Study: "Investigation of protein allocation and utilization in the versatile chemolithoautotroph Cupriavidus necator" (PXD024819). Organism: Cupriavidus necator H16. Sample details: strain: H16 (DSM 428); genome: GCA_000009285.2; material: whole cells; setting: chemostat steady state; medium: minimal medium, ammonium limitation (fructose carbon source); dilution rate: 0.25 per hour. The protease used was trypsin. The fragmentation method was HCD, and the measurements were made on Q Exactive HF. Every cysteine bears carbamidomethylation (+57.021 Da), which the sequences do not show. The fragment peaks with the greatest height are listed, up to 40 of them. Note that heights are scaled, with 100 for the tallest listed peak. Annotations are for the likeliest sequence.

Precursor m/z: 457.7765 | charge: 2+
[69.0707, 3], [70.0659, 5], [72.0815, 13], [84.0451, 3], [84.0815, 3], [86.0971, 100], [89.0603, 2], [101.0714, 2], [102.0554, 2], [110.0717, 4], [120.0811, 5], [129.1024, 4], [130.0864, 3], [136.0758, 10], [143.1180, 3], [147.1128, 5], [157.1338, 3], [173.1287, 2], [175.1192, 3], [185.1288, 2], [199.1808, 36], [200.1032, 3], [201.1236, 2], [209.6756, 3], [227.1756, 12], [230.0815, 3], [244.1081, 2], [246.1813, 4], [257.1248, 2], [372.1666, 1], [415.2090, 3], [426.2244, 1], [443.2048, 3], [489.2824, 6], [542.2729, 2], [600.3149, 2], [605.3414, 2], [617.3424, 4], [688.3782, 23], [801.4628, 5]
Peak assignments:
| m/z | ion |
|---|---|
| 72.08 | immonium V |
| 84.05 | immonium Q-17 |
| 84.08 | immonium K-17 |
| 86.10 | immonium L/I |
| 101.07 | immonium Q |
| 129.10 | y1-18 |
| 130.09 | y1-17 |
| 147.11 | y1 |
| 157.13 | internal-LA-28 |
| 185.13 | internal-LA |
| 199.18 | a2 |
| 200.10 | internal-AQ |
| 227.18 | b2 |
| 244.11 | internal-GW |
| 246.18 | y2 |
| 257.12 | internal-AQG |
| 372.17 | internal-QGW |
| 443.20 | internal-AQGW |
| 489.28 | y4 |
| 600.31 | y5-17 |
| 617.34 | y5 |
| 688.38 | y6 |
| 801.46 | y7 |
Hits: {"ILAQGWVK": "99%"}
Modifications: none
Chemical formula: C44H71N11O10
Theoretical neutral mass: 913.5385 Da
Precursor error: -0.1 ppm
Explained intensity: 81%
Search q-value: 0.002
From protein: DNA topoisomerase (topB, Q0K5G1)
Position in protein: 364-371
Organism: Cupriavidus necator
Order taken from the database: G5-W6